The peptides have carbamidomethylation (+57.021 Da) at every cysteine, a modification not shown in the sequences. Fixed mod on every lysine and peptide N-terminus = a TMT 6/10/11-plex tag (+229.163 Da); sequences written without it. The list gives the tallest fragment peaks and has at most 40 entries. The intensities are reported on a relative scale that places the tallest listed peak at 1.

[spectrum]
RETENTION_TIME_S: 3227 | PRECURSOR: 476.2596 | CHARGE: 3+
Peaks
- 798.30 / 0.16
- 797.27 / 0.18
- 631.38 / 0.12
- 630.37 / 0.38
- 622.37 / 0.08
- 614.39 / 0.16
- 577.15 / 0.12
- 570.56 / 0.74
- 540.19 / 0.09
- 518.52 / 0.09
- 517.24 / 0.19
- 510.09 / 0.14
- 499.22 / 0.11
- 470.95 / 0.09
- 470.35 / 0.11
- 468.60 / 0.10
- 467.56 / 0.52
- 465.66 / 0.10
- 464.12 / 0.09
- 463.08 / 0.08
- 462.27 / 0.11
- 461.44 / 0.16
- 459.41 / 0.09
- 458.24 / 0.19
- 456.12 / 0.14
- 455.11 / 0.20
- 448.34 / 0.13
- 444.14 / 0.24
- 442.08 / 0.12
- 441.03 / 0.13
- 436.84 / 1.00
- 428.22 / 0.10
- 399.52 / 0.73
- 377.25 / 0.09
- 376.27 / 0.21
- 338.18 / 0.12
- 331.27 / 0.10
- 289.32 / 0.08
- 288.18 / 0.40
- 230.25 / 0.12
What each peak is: 288.18 = y2 +IR, 540.19 = y4 +HD, 797.27 = y6 +PC, 399.52 = y6++, 517.24 = b3 +LSS, 630.37 = b4 +I, 444.14 = b6++ +PC, 570.56 = b8++ +HD, 499.22 = y8++ or b3-H2O, 470.35 = prec-H2O+++, 631.38 = b4 M+1
Proposed sequence: LSSIPCHDIR
Probability: 95%
Modified residues: only the fixed ones | Formula: C58[13C]4H104N17[15N]O18S | Calculated mass: 1425.7601 Da | Mass error: -2.2 ppm | Matched intensity: 41% | Order taken from the database: L1-S3, P5-C6, H7-D8, I9-R10

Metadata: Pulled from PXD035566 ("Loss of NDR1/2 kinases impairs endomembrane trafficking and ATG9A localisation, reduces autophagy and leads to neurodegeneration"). This sample is of Mus musculus origin. Recorded for this sample: strain: C57BL/6J background; material: hippocampus; time: postnatal day 20; extract: total proteome (phospho-enrichment flow-through), high-pH reversed-phase fraction; tmt mix: 5 control and 5 Ndr1/2 double knockout hippocampi; fraction: high-pH fraction 4. enzyme=trypsin. Instrument used: Orbitrap Eclipse. Fragmentation used: CID. Fragment m/z values are accurate only to about 0.5.